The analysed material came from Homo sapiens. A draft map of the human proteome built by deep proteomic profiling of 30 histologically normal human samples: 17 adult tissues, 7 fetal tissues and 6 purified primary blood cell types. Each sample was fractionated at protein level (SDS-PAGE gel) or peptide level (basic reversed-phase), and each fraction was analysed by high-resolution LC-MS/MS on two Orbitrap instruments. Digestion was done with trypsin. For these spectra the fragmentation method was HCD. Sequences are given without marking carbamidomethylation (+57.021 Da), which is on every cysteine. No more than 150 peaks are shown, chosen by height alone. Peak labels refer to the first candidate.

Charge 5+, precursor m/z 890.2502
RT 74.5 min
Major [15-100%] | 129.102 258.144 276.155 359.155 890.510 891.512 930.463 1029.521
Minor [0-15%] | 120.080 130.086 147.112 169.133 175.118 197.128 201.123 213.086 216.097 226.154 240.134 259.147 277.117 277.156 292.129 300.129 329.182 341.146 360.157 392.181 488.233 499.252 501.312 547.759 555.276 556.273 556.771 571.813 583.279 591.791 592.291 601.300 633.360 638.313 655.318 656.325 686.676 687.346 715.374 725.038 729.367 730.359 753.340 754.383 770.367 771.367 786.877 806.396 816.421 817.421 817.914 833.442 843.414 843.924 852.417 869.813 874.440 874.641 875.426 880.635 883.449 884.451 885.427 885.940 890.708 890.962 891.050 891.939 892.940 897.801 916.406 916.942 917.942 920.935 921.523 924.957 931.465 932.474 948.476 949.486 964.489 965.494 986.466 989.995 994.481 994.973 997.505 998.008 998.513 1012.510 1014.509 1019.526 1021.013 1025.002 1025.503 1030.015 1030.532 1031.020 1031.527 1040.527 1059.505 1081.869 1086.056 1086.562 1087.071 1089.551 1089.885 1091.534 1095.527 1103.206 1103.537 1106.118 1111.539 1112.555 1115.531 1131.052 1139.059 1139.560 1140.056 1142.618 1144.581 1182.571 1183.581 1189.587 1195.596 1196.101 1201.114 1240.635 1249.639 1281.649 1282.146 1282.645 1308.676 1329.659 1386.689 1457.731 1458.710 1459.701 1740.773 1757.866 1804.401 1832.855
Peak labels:
ion	m/z
y1	147.112
y2	276.155
y4	488.233
y6	715.374
y7	816.421
y8	930.463
y9	1029.521
y10	1142.618
y10++	571.813
y12	1386.689
y13	1457.731
y13++	729.367
y14++	786.877
y15++	843.414
y16	1832.855
y16++	916.942
y18+++	686.676
y19++	1086.056
y22++	1281.649
b3	359.155
b5	555.276
b6	656.325
b7	770.367
b8	883.449
b9	997.505
b9++	499.252
b10	1111.539
b10++	556.273
b11	1182.571
b11++	591.791
b12	1329.659
b18++	1025.002
b20++	1139.059
b21++	1195.596
y1-H2O	129.102
y1-NH3	130.086
y2-H2O	258.144
y9-NH3	1012.510
y11-NH3	1240.635
y18-NH3++	1021.013
y22-CH4SO++	1249.639
b3-H2O	341.146
b6-H2O	638.313
b7-NH3	753.340
b10-NH3++	547.759
b11-NH3++	583.279
b15-NH3++	806.396
prec++++	1112.555
internal PV-CO	169.133
internal PV	197.128
internal VT	201.123
internal DP	213.086
internal TN	216.097
internal PK	226.154
internal FE	277.117
internal YL	277.156
internal NNA	300.129
internal TNL	329.182
internal YLD	392.181
internal PKM[Oxidation]LD	601.300
imm. F	120.080
y2-H2O iso1	259.147
b3 iso1	360.157
b10++ iso1	556.771
b11++ iso1	592.291
b7 iso1	771.367
y7 iso1	817.421
b8 iso1	884.451
y8 iso1	931.465
y8 iso2	932.474
b9 iso1	998.513
b18++ iso1	1025.503
y9 iso1	1030.532
y9 iso2	1031.527
y19++ iso1	1086.562
y19++ iso2	1087.071
b20++ iso1	1139.560
b20++ iso2	1140.056
b11 iso1	1183.581
b21++ iso1	1196.101
y22++ iso1	1282.146
y22++ iso2	1282.645
Assignment: KDDPVTNLNNAFEVAEKYLDIPKM[Oxidation]LDAEDIVNTARPDEK (confidence 99%)
Mass error: +5.5 ppm | Taxon: Homo sapiens | Precursor neutral mass: 4446.215 Da | Order taken from the database: K1-D3, P4-V5, E13-K17, L19-D20, P22-K23, E28-D29, A34-R35, P36-D37